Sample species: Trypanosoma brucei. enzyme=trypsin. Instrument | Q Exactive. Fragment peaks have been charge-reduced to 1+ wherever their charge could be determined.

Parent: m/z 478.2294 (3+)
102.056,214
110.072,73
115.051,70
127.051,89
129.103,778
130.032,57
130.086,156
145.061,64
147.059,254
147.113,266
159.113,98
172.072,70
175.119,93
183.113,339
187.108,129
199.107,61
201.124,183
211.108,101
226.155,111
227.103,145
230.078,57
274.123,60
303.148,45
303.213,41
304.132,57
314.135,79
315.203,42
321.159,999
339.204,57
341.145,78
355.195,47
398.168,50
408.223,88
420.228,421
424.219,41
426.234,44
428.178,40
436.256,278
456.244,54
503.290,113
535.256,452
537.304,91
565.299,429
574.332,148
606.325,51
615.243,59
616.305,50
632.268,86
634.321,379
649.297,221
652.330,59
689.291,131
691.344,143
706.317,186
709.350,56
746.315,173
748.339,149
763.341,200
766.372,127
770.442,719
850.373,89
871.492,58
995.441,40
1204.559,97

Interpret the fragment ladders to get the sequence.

Given a precursor m/z of 478.2294 and a charge of 3+, the neutral mass equals 1431.666 Da.

The y ions, taken from the C-terminus, build up from water plus a proton (19.018):
y1 147.113: +128.095 = K
y 321.159: +174.046 = perhaps S + S
y 420.228: +99.069 = V
y 535.256: +115.028 = D
y 649.297: +114.041 = N
y 706.317: +57.020 = G
y 763.341: +57.024 = G
y 850.373: +87.032 = S
y 1204.559: +354.186 = residues not identified by this step
From the last y ion to the whole peptide (MH+): 228.11 = a gap, perhaps D + L/I, or E + V

So far the sequence reads [228.11][354.186]SGGNDV[174.046]K, with masses in place of the unread parts.

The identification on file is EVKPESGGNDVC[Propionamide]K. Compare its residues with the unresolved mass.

228.11 = EV (calculated 228.111)
354.186 = KPE (calculated 354.190)
174.046 = C[Propionamide] (calculated 174.046)
Peptide mass: 1431.666 Da (calculated).

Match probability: 90%
Labelled peaks: {"102.06": "a1", "115.05": "GG internal", "127.05": "SG-H2O internal", "129.10": "y1-H2O", "130.09": "y1-NH3", "145.06": "SG internal", "147.11": "y1", "172.07": "GN internal", "199.11": "PE-CO internal", "201.12": "a2", "211.11": "b2-H2O", "226.16": "KP internal", "227.10": "PE internal", "230.08": "ND internal", "274.12": "VC[Propionamide] internal", "303.15": "y2-H2O", "304.13": "y2-NH3", "314.14": "PES internal", "321.16": "y2", "339.20": "b3-H2O", "355.20": "KPE internal", "420.23": "y3", "428.18": "PESGG internal", "436.26": "b4-H2O", "535.26": "y4", "565.30": "b5-H2O", "632.27": "y5-NH3", "649.30": "y5", "689.29": "y6-NH3", "706.32": "y6", "709.35": "b7-H2O", "746.32": "y7-NH3", "763.34": "y7", "766.37": "b8-H2O", "850.37": "y8", "995.44": "b10-H2O", "1204.56": "y11"}